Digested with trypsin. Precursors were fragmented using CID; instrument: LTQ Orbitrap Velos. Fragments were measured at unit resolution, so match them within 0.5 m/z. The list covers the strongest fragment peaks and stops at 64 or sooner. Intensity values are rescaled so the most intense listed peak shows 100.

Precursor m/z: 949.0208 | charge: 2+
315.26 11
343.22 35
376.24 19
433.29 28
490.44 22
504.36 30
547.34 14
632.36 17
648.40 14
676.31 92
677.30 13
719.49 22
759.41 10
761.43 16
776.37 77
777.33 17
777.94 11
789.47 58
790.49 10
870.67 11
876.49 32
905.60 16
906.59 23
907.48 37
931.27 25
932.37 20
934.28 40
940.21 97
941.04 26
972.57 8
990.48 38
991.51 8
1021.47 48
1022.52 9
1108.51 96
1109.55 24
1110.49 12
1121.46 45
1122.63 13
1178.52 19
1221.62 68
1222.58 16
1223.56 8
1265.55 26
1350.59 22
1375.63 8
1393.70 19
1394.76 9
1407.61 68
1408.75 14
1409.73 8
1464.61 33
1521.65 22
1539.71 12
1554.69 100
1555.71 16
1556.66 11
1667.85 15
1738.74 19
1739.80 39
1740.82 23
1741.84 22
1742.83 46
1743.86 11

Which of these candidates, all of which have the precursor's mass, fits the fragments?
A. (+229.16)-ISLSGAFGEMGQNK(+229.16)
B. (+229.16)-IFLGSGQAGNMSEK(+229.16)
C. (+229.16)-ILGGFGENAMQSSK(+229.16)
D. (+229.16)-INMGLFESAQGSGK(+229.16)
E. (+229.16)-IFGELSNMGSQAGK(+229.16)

Result: E, (+229.16)-IFGELSNMGSQAGK(+229.16). Matches (b and y ions) = 9 for A, 9 for B, 5 for C, 10 for D and 27 for E.

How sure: confident
Peaks accounted for: 1554.69 y13, 940.21 prec-H2O²⁺, 1108.51 y9, 676.31 b4, 776.37 y6, 1407.61 y12, 1221.62 y10, 789.47 b5, 1021.47 y8, 1121.46 b8, 990.48 b7, 907.48 y7, 343.22 b1, 1464.61 b12, 876.49 b6, 504.36 y3, 433.29 y2, 1265.55 b10, 1109.55 y9+i, 719.49 y5, 1521.65 b13, 1350.59 y11, 1393.70 b11, 1178.52 b9, 376.24 y1, 777.33 y6+i, 632.36 y4, 1222.58 y10+i, 761.43 a5, 1555.71 y13+i, 547.34 b3, 648.40 a4, 1408.75 y12+i, 1122.63 b8+i, 677.30 b4+i, 777.94 y13²⁺, 315.26 a1, 759.41 y6-NH3, 790.49 b5+i, 1394.76 b11+i, 1022.52 y8+i, 991.51 b7+i, 972.57 b7-H2O, 1375.63 b11-H2O